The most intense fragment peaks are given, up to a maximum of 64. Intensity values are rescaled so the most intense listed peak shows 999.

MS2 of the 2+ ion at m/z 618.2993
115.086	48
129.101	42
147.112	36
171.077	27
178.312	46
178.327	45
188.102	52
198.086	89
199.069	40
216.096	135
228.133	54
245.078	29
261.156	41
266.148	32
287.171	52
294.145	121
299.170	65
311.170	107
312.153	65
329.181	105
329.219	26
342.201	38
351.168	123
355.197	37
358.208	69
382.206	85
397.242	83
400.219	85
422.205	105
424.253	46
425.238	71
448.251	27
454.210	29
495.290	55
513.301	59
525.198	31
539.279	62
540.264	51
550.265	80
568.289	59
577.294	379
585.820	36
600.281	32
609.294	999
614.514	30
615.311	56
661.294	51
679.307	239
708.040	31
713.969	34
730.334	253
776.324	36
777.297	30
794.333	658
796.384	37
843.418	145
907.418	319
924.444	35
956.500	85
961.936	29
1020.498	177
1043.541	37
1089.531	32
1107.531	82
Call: QSLLDEQAGM[+15.9949]K
How sure: high
Formula: C50H86N14O20S
Theoretical neutral mass: 1234.5864 Da
Mass error: -1.9 ppm
Explained intensity: 76%
Bond coverage: 10 of 10
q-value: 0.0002
Neutral mass: 1234.584 Da
Peak annotations:
115.086	48 ?
129.101	42 y1-H2O
147.112	36 y1
171.077	27 ?
178.312	46 ?
178.327	45 ?
188.102	52 a2
198.086	89 b2-H2O
199.069	40 b2-NH3
216.096	135 b2
228.133	54 ?
245.078	29 int. DE
261.156	41 ?
266.148	32 ?
287.171	52 y3-CH4SO
294.145	121 y2
299.170	65 ?
311.170	107 b3-H2O
312.153	65 b3-NH3
329.181	105 b3
329.219	26 ?
342.201	38 int. LLD
351.168	123 y3
355.197	37 ?
358.208	69 y4-CH4SO
382.206	85 ?
397.242	83 ?
400.219	85 ?
422.205	105 y4
424.253	46 b4-H2O
425.238	71 b4-NH3
448.251	27 ?
454.210	29 y8^2
495.290	55 ?
513.301	59 ?
525.198	31 ?
539.279	62 b5-H2O
540.264	51 b5-NH3
550.265	80 y5
568.289	59 ?
577.294	379 ?
585.820	36 ?
600.281	32 ?
609.294	999 p-H2O^2
614.514	30 ?
615.311	56 y6-CH4SO
661.294	51 y6-H2O
679.307	239 y6
708.040	31 ?
713.969	34 ?
730.334	253 y7-CH4SO
776.324	36 y7-H2O
777.297	30 y7-NH3
794.333	658 y7
796.384	37 b7-H2O
843.418	145 y8-CH4SO
907.418	319 y8
924.444	35 b9-H2O
956.500	85 y9-CH4SO
961.936	29 ?
1020.498	177 y9
1043.541	37 ?
1089.531	32 y10-H2O
1107.531	82 y10

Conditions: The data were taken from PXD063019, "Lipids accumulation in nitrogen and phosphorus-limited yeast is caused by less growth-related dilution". Species listed for the study: Yarrowia lipolytica and Rhodotorula toruloides. Sample details: strain: IFO0880; material: cells; method: label-free data-dependent acquisition, Orbitrap Fusion Lumos. The digest was prepared with trypsin. Fragmentation by HCD.